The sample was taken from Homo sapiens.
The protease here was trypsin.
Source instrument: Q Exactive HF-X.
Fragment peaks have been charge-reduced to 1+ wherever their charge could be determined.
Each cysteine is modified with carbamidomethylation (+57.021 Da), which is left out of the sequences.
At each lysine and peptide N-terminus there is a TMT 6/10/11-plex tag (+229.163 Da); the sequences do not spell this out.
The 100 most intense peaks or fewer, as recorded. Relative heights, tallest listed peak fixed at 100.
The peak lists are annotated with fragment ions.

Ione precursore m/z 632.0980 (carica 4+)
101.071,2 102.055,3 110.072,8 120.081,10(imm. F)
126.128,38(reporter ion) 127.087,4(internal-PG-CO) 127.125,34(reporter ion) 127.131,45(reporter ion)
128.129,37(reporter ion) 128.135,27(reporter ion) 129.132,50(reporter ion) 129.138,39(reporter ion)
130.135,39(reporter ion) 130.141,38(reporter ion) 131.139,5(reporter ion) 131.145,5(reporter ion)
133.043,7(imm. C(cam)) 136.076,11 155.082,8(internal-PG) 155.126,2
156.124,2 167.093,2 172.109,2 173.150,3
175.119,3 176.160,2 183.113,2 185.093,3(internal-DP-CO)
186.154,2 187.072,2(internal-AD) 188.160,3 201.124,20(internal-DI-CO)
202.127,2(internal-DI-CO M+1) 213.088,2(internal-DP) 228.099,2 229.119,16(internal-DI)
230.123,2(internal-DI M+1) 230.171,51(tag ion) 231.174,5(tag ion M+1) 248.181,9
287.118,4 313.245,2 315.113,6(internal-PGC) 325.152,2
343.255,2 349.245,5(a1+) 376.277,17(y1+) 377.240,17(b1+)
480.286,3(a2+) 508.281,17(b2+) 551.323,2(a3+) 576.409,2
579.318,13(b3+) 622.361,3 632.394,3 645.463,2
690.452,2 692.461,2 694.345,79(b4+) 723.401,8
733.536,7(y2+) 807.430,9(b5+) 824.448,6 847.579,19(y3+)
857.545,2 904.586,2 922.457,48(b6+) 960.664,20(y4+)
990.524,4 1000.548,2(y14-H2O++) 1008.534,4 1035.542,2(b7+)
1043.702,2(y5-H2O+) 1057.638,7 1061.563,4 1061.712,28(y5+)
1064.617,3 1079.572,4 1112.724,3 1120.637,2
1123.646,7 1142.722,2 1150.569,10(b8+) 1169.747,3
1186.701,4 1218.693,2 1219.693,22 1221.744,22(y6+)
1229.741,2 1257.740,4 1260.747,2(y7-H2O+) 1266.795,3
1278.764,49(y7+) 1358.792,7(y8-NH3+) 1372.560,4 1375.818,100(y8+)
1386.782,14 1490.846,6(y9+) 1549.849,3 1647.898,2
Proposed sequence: FMADIDLDPGCTLNKK (confidence 99%)
PTMs: only the fixed ones
Calculated mass: 2524.3638 Da
Precursor mass error: -0.4 ppm
Share of listed intensity explained: 83%
Bonds covered: 15 of 15
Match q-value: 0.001
Organism: Homo sapiens
Measured neutral mass: 2524.363 Da
Residues whose order the peaks leave open: none